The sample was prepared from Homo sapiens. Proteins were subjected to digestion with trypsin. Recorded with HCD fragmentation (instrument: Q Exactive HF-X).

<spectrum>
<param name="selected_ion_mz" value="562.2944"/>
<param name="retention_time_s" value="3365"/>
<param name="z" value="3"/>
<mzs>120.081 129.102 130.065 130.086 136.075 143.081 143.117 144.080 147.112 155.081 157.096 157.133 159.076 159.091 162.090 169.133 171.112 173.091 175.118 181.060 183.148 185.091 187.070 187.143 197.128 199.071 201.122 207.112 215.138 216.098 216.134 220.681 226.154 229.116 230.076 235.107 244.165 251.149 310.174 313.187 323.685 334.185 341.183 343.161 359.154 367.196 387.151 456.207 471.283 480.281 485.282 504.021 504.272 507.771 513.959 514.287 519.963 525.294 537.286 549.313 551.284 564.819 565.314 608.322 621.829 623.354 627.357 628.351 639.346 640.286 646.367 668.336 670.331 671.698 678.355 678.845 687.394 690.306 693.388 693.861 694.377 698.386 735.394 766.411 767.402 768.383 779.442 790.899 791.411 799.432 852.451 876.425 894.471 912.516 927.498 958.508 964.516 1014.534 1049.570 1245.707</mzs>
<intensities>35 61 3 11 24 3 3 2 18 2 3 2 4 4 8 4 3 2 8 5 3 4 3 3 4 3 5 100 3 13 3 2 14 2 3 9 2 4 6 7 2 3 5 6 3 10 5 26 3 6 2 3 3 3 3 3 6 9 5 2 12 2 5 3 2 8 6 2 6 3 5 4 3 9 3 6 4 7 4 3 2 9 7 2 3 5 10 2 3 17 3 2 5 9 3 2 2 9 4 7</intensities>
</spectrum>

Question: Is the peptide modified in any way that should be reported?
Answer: No, nothing to report.

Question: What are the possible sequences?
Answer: SQLNDISSFKNIYR [almost certain, 99%]

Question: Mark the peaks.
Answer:
| m/z | ion |
|---|---|
| 175.12 | y_1 |
| 565.31 | y_4 |
| 927.50 | y_7 |
| 1014.53 | y_8 |
| 507.77 | y_8 2+ |
| 621.83 | y_10 2+ |
| 678.85 | y_11 2+ |
| 735.39 | y_12 2+ |
| 799.43 | y_13 2+ |
| 216.10 | b_2 |
| 670.33 | y_11-NH3 2+ |
| 790.90 | y_13-NH3 2+ |
| 199.07 | b_2-NH3 |
| 120.08 | imm F |
| 136.08 | imm Y |